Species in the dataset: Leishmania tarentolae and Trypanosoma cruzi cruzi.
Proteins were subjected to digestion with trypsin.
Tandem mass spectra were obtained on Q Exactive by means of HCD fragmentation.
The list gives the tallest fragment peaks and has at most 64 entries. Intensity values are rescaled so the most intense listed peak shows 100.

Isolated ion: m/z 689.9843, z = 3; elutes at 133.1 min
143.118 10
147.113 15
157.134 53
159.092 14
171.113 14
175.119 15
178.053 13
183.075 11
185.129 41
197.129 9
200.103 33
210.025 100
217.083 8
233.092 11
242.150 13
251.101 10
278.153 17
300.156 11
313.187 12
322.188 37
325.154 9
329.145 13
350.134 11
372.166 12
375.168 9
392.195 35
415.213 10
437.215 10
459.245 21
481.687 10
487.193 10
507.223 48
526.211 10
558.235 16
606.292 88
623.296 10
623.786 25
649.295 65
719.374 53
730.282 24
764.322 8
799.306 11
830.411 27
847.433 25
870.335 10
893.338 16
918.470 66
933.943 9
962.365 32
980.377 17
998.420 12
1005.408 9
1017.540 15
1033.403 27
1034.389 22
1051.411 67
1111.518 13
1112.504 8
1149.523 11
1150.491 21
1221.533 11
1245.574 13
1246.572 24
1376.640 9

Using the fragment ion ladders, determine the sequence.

In neutral form, the 3+ precursor at m/z 689.9843 has a mass of 2066.931 Da.

y fragments, read from the C-terminus, starting with one water and one proton (19.018):
y1 147.113: +128.095 = K
y2 278.153: +131.040 = M
y3 392.195: +114.042 = N
y4 507.223: +115.028 = D
y5 606.292: +99.069 = V
y6 719.374: +113.082 = L/I
y7 847.433: +128.059 = Q
y8 918.470: +71.037 = A
y9 1017.540: +99.070 = V
What is left from the last y ion to MH+: 1050.40 = a stretch of undetermined residues

b ladder, read from the N-terminal end, beginning with a proton (1.007):
b? 372.166: +371.159 = a stretch of undetermined residues
b? 487.193: +115.027 = a gap consistent with D
b? 558.235: +71.042 = A
b? 730.282: +172.047 = a gap that could be D + G
b? 893.338: +163.056 = Y
b? 980.377: +87.039 = S
b? 1051.411: +71.034 = A
b? 1150.491: +99.080 = V

Combined: <371.159><115.027>A<172.047>YSAVAQLVDNMK. These steps give only the mass of each gap. L = Leu or Ile.

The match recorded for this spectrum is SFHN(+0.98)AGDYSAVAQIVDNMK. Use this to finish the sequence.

371.159 Da is SFH, whose residues add up to 371.159.
115.027 Da is N(+0.98), whose residues add up to 115.027.
172.047 Da is GD, whose residues add up to 172.048.
Calculated mass 2066.937 Da; observed 2066.931 Da.

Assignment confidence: near certain
Annotation:
mz,ion
147.113,y1+
278.153,y2+
392.195,y3+
507.223,y4+
606.292,y5+
719.374,y6+
847.433,y7+
918.470,y8+
1017.540,y9+
372.166,b3+
487.193,b4+
558.235,b5+
730.282,b7+
893.338,b8+
980.377,b9+
1051.411,b10+
526.211,b10++
1150.491,b11+
375.168,y3-NH3+
830.411,y7-NH3+
415.213,y7-H2O++
962.365,b9-H2O+
481.687,b9-H2O++
1033.403,b10-H2O+
1034.389,b10-NH3+
143.118,internal AV-CO
171.113,internal AV
200.103,internal AQ
233.092,internal YS-H2O
242.150,internal QI
251.101,internal YS
313.187,internal AQI
329.145,internal VDN